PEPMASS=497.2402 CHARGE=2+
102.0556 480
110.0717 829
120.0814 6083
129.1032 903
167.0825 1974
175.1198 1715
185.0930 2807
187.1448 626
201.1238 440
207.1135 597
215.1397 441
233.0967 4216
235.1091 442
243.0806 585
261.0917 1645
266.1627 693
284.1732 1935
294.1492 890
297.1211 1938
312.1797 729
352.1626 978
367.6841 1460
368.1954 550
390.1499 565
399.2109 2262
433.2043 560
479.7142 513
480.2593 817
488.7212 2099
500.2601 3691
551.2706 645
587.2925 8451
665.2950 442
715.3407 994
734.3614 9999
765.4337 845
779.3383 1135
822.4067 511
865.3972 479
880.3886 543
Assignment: LTNDDLM(ox)R
Probability: 90%
Formula: C39H68N12O16S | Matched intensity: 12% | Bond coverage: 4 of 7 | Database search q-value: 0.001 | Neutral mass: 992.466 Da | Residues the ladder does not order: D4-M7
Explained peaks:
| m/z | ion |
|---|---|
| 175.1198 | y1+ |
| 665.2950 | y5+ |
| 779.3383 | y6+ |
| 880.3886 | y7+ |
| 215.1397 | b2+ |
| 715.3407 | y6-CH4SO+ |
| 187.1448 | a2+ |
| 488.7212 | precursor-NH3++ |
Likely interfering peptide: EMFSTSHR (2+), giving b2+ 261.0917, y2+ 312.1797, y3+ 399.2109, y4+ 500.2601, y5+ 587.2925, y6+ 734.3614, y7+ 865.3972

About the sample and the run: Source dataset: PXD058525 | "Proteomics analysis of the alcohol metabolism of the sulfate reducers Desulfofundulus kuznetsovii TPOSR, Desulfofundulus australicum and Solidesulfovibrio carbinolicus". Sample details: material: cells; genotype: wild type; treatment: electron donor: methanol; dose: 20 mM; medium: sulfate basal medium with cobalt and vitamin B12; time: mid-exponential phase. Proteolysis: trypsin. The instrument in this experiment was Orbitrap Exploris 480; ions were fragmented by HCD.